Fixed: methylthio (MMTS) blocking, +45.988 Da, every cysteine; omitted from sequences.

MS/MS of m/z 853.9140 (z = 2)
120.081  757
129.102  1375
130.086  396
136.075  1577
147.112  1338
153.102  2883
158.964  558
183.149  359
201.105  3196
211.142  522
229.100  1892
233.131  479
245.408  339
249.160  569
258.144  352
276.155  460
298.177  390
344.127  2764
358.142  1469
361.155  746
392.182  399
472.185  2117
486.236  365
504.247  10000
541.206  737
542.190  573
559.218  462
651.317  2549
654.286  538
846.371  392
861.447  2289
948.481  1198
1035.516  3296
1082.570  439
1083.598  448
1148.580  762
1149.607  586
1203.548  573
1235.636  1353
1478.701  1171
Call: PMDQSISSPLFPMEK
Match confidence: 99%
Modifications: none
Calculated monoisotopic mass: 1705.8055 Da
Precursor error: +4.6 ppm
Intensity explained: 80%
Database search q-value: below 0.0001
Protein match: Arrestin-related trafficking adapter 3 (ALY2, P47029)
Organism: Saccharomyces cerevisiae
Precursor neutral mass: 1705.813 Da
Residues the ladder does not order: P1-M2, P9-L10, P12-M13
Peak labels:
120.081  757 imm F
129.102  1375 y(1)-H2O+
130.086  396 y(1)-NH3+
136.075  1577 ?
147.112  1338 y(1)+
153.102  2883 ?
158.964  558 ?
183.149  359 int PL-CO
201.105  3196 a(2)+
211.142  522 int PL
229.100  1892 b(2)+
233.131  479 ?
245.408  339 ?
249.160  569 ?
258.144  352 y(2)-H2O+
276.155  460 y(2)+
298.177  390 int SPL
344.127  2764 b(3)+
358.142  1469 int PME
361.155  746 ?
392.182  399 ?
472.185  2117 b(4)+
486.236  365 y(4)-H2O+
504.247  10000 y(4)+
541.206  737 b(5)-H2O+
542.190  573 b(5)-NH3+
559.218  462 b(5)+
651.317  2549 y(5)+
654.286  538 b(6)-H2O+
846.371  392 b(8)+
861.447  2289 y(7)+
948.481  1198 y(8)+
1035.516  3296 y(9)+
1082.570  439 ?
1083.598  448 ?
1148.580  762 ?
1149.607  586 ?
1203.548  573 ?
1235.636  1353 y(11)+
1478.701  1171 y(13)+

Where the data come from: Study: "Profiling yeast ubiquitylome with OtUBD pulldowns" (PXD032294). The analysed material came from Saccharomyces cerevisiae. Conditions of this sample: material: whole cell lysate, affinity pulldown eluate; medium: YPD; time: mid-exponential phase. enzyme=trypsin. The spectra were recorded on Q Exactive.